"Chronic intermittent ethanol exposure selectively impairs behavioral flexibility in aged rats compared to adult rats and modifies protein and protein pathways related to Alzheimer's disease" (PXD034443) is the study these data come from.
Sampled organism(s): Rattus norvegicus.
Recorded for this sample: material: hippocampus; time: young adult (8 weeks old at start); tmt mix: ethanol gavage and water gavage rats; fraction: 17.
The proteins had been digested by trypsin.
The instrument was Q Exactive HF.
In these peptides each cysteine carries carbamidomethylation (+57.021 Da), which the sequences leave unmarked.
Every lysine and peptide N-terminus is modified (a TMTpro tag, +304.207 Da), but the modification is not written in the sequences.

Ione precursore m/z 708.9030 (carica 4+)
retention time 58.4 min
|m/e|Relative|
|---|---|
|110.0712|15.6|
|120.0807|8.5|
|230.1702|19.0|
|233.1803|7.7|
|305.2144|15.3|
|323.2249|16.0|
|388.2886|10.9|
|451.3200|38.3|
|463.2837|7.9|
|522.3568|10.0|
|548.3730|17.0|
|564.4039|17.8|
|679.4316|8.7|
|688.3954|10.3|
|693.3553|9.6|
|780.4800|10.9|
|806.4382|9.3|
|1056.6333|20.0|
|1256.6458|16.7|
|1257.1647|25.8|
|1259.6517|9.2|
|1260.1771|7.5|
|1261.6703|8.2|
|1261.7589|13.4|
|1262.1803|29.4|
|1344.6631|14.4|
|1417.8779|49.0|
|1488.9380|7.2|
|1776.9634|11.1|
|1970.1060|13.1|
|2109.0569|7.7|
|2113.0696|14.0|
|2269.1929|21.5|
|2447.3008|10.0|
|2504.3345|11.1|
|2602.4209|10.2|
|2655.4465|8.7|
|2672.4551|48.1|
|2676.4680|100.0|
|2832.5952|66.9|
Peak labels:
* 451.3200 = y1
* 564.4039 = y2
* 679.4316 = y3
* 780.4800 = y4
* 1344.6631 = y8
* 1776.9634 = y9
* 1056.6333 = b4
* 1488.9380 = b5
* 2269.1929 = b11
* 2832.5952 = prec
* 120.0807 = immonium F
* 305.2144 = intact tag
Proposed sequence: KFGDKPCCFTDLK (prob. 99%)
PTMs: only the fixed ones | Matched intensity: 32% | Backbone bonds with an ion: 6 of 12 | From protein: N-alpha-acetyltransferase 25, NatB auxiliary subunit (Naa25, Q6QI44) | Residues: 358-370 | Order taken from the database: K1-D4, P6-F9